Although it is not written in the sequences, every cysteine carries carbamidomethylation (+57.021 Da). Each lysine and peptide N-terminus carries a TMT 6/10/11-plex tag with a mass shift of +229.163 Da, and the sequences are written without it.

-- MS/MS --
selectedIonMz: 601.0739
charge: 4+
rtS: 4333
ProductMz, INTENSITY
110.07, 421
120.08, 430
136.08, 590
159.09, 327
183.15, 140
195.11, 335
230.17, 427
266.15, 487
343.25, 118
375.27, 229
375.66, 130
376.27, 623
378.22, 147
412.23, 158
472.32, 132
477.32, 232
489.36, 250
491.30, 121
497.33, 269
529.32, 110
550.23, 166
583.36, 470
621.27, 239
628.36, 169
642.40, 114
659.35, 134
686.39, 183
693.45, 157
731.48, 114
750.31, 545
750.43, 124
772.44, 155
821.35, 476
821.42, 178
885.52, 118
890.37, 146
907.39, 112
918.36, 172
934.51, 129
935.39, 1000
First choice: LPGPVYPIFDVCWHDK - strong, 90%
Elemental formula: C109[13C]8H171N23[15N]2O27S | Calculated monoisotopic mass: 2400.2706 Da | Explained intensity: 35% | Bond coverage: 6 of 15 | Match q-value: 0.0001 | From protein: Tripartite motif-containing protein 72 (Trim72, Q1XH17) | Protein positions: 445-460 | Organism: Mus musculus | Measured neutral mass: 2400.266 Da | Order not fixed by the main ion series: P2-G3, P4-V5, Y6-W13
Interpreted peaks:
mz,ion
110.07,H immonium
120.08,F immonium
136.08,Y immonium
159.09,W immonium
230.17,whole tag
343.25,b1
376.27,y1
491.30,y2
497.33,b3
628.36,y3
693.45,b5

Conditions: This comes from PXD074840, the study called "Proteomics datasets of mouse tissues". Source organism: Mus musculus. Conditions of this sample: strain: C57BL/6N; sex: male and female mixed in TMT set. Proteolytic enzyme: trypsin. The measurements used Orbitrap Exploris 240 as the mass spectrometer and HCD for fragmentation.